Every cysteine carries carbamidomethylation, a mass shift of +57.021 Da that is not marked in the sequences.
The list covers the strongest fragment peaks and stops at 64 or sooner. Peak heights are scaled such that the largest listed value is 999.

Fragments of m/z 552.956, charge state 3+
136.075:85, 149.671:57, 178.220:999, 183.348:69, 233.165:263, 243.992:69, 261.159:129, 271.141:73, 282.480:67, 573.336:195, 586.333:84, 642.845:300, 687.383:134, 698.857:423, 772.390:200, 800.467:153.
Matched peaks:
| m/z | ion |
|---|---|
| 233.165 | a2 |
| 261.159 | b2 |
| 573.336 | y4 |
| 687.383 | y5 |
| 698.857 | y11^2 |
| 772.390 | y12^2 |
| 800.467 | y6 |
Best hit: LFAECHVINPSK(+114.04)K
Assignment confidence: fairly high
Modifications: a diglycine remnant of ubiquitin on K12; Theoretical neutral mass: 1655.8454 Da; Intensity explained: 45%; Bonds covered: 5 of 12; Source protein: E3 ubiquitin-protein ligase ARIH1 (ARIH1, Q9Y4X5); Location: 157-169; Organism: Homo sapiens; Stretches of unproven order: A3-V7, P10-K13

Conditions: This one is from Homo sapiens. Sample details: strain: HEK293T; material: cells; genotype: mysterin RING finger mutant (H4014N) overexpression; extract: K-ε-GG ubiquitin remnant peptide enrichment. Protein cleavage by trypsin. The mass spectrometer used was Orbitrap Fusion Lumos, with HCD as the fragmentation method.